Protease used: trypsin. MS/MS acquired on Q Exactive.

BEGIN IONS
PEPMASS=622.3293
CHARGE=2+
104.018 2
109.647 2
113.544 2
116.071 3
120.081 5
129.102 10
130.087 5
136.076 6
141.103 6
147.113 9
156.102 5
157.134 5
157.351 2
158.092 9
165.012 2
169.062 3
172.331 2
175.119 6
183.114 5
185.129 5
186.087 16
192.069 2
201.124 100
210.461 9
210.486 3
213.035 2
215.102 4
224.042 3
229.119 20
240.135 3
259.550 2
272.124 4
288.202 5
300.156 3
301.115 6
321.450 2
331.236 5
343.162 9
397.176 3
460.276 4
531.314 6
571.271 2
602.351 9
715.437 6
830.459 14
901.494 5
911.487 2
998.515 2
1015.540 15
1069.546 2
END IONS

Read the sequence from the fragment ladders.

The precursor appears at m/z 622.3293 with charge 2+; its neutral mass is 1242.644 Da.

y ions: C-terminus first, starting mass water plus a proton (19.018):
y1 147.113: +128.095 = K
y3 331.236: +184.123 = a mass that would fit A + L/I
y4 460.276: +129.040 = E
y5 531.314: +71.038 = A
y6 602.351: +71.037 = A
y7 715.437: +113.086 = L/I
y8 830.459: +115.022 = D
y9 901.494: +71.035 = A
y10 1015.540: +114.046 = N
How far from the last y ion to MH+? 228.11 = a mass that would fit D + L/I, or E + V, or M + P

b series from the N-terminal end, starting value H+ (1.007):
b2 229.119: +228.112 = a mass that would fit D + L/I, or E + V, or M + P
b3 343.162: +114.043 = N

Reading, N- to C-terminus: [gap 228.112]NADLAAE[gap 184.123]K (unresolved stretches are given as masses). Each L may be isoleucine.

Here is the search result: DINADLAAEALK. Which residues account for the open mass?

228.112 = DI (calculated 228.111)
184.123 = AL (calculated 184.121)
Whole peptide: calculated 1242.646 Da, measured 1242.644.

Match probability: 0.99
Peak assignments: a2 (201.124), b2 (229.119), NA internal (186.087), y10 (1015.540), y8 (830.459), y1-H2O (129.102), y1 (147.113), y6 (602.351), b3 (343.162), NA-CO internal (158.092), y7 (715.437), y5 (531.314), NAD internal (301.115), LA internal (185.129), y9 (901.494), y1-NH3 (130.087), y3 (331.236), LA-CO internal (157.134), y4 (460.276), AAE internal (272.124), ADL internal (300.156), b4-NH3 (397.176), y10-NH3 (998.515)